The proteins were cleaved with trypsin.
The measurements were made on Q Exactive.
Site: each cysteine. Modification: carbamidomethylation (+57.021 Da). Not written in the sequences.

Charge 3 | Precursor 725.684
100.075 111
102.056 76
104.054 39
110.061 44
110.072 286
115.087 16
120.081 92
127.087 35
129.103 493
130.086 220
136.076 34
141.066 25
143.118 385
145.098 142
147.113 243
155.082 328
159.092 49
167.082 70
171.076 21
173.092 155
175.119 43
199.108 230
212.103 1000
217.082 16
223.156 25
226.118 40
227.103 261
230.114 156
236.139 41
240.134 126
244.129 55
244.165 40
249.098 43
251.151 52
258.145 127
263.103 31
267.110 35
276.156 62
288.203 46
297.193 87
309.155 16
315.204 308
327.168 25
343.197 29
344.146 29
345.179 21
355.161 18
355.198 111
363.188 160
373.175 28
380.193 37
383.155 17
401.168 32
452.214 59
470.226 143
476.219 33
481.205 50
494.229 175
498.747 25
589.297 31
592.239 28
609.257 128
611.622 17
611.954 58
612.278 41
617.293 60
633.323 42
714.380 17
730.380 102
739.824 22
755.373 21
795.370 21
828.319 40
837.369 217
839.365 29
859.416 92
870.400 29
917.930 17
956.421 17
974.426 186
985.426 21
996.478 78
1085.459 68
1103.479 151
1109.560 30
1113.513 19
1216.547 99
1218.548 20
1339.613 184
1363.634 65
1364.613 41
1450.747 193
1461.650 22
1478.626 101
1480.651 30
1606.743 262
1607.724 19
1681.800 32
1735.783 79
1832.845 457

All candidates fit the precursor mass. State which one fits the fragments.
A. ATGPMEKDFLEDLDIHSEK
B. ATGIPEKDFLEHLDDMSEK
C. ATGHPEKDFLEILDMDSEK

B, peptide ATGIPEKDFLEHLDDMSEK. Looking at matched b and y ions, we get 7 for A, 18 for B and 7 for C.

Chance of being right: 0.99
Ions assigned:
- 102.056: Imm-E
- 104.054: Imm-M
- 110.072: Imm-H
- 120.081: Imm-F
- 129.103: y(1)-H2O
- 130.086: y(1)-NH3
- 145.098: a(2)
- 147.113: y(1)
- 155.082: b(2)-H2O
- 173.092: b(2)
- 199.108: internal PE-CO
- 212.103: b(3)-H2O
- 217.082: internal SE
- 223.156: internal HL-CO
- 227.103: internal PE
- 230.114: b(3)
- 244.129: internal KD
- 249.098: internal EH-H2O
- 251.151: internal HL
- 258.145: y(2)-H2O
- 263.103: internal DF
- 267.110: internal EH
- 276.156: y(2)
- 315.204: a(4)
- 343.197: b(4)
- 344.146: internal LDD
- 345.179: y(3)-H2O
- 355.161: internal EKD-H2O
- 355.198: internal PEK
- 363.188: y(3)
- 373.175: internal EKD
- 380.193: internal LEH
- 470.226: internal PEKD
- 476.219: y(4)-H2O
- 481.205: internal HLDD
- 494.229: y(4)
- 609.257: y(5)
- 617.293: internal PEKDF
- 730.380: internal PEKDFL
- 739.824: y(12)++
- 795.370: y(13)-NH3++
- 837.369: y(7)
- 956.421: y(8)-H2O
- 974.426: y(8)
- 1085.459: y(9)-H2O
- 1103.479: y(9)
- 1216.547: y(10)
- 1363.634: y(11)
- 1606.743: y(13)
- 1681.800: b(15)
- 1735.783: y(14)
- 1832.845: y(15)